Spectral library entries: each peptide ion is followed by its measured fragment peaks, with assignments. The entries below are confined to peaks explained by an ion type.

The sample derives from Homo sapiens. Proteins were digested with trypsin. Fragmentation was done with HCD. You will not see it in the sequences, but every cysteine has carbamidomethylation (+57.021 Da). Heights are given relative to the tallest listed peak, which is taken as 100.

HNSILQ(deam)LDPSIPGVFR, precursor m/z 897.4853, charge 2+
110.07 : 8.9 = imm. H; 175.12 : 4.4 = y1; 227.18 : 2.4 = int(IL); 235.08 : 5.4 = b2-NH3;
252.11 : 17.5 = b2; 321.13 : 2.3 = b3-H2O; 322.19 : 2.3 = y2; 339.14 : 2.1 = b3;
434.22 : 5.4 = b4-H2O; 435.20 : 5.6 = b4-NH3; 452.23 : 6.6 = b4; 565.31 : 6.8 = b5;
575.33 : 46.9 = y5; 676.34 : 2.1 = b6-H2O; 694.35 : 12.6 = b6; 807.44 : 13.7 = b7;
872.50 : 100.0 = y8; 888.48 : 1.9 = p-H2O++; 888.98 : 6.7 = p-NH3++; 904.46 : 2.1 = b8-H2O;
905.45 : 4.6 = b8-NH3; 922.47 : 48.7 = b8; 987.54 : 12.9 = y9; 1100.63 : 9.6 = y10;
1201.61 : 4.1 = b11-H2O; 1219.63 : 11.8 = b11; 1342.75 : 7.3 = y12; 1542.85 : 4.6 = y14
Match confidence: confident

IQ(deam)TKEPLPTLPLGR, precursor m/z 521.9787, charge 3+
181.10 : 10.9 = int(PT-H2O); 199.11 : 8.5 = int(PT); 215.14 : 21.6 = a2; 221.64 : 18.1 = y4++;
230.15 : 8.0 = int(TK); 243.14 : 22.9 = b2; 345.23 : 6.6 = y3; 349.69 : 8.4 = b6++;
359.20 : 7.4 = int(Q(deam)TK); 377.24 : 26.6 = y7++; 442.28 : 100.0 = y4; 555.37 : 22.9 = y5;
601.32 : 11.9 = b5; 656.42 : 27.7 = y6; 698.38 : 13.9 = b6; 735.46 : 14.0 = y7-H2O;
753.47 : 67.9 = y7; 811.46 : 19.7 = b7; 963.61 : 13.1 = y9; 991.56 : 7.8 = b9-H2O
Match confidence: confident